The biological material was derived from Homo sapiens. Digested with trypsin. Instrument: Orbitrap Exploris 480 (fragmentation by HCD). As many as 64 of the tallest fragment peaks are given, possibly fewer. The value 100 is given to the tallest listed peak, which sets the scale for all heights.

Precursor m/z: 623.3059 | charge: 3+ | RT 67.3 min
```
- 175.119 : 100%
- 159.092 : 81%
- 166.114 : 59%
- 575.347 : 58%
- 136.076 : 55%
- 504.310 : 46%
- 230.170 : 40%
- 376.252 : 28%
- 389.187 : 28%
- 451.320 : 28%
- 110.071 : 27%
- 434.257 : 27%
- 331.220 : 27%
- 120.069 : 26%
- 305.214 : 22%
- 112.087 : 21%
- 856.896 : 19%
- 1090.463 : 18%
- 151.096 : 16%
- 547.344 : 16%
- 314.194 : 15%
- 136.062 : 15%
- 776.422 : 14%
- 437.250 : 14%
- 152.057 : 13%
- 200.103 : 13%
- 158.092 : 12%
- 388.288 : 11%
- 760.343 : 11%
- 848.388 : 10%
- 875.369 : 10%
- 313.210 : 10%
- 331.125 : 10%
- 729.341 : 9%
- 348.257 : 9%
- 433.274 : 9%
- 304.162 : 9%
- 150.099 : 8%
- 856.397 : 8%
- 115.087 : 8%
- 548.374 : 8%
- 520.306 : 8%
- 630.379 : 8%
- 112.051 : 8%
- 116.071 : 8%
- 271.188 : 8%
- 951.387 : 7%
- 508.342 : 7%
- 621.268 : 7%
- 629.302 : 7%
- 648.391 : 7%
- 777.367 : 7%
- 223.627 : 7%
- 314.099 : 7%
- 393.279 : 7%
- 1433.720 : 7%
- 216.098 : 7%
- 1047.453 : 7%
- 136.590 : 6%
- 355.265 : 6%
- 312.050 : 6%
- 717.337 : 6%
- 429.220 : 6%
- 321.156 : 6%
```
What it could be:
1. (tmtpro)-AQAWSQDMAEDRR	secure, 99%
Modifications: a TMTpro tag on the N-terminus
Error: -0.5 ppm
Intensity explained: 54%
Backbone bonds with an ion: 7 of 12
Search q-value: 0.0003
Protein's organism: Homo sapiens
Order taken from the database: W4-D7, M8-E10
What each peak is: 175.12 (y1), 331.22 (y2), 166.11 (y2²⁺), 223.63 (y3²⁺), 777.37 (y6), 389.19 (y6²⁺), 376.25 (b1), 504.31 (b2), 575.35 (b3), 158.09 (y1-NH3), 313.21 (y2-H2O), 314.19 (y2-NH3), 429.22 (y3-NH3), 629.30 (y5-NH3), 760.34 (y6-NH3), 875.37 (y7-NH3), 1090.46 (y9-NH3), 348.26 (a1), 200.10 (internal QA), 216.10 (internal SQ), 331.13 (internal SQD), 112.09 (immonium R-NH3), 159.09 (immonium W), 305.21 (tag ion)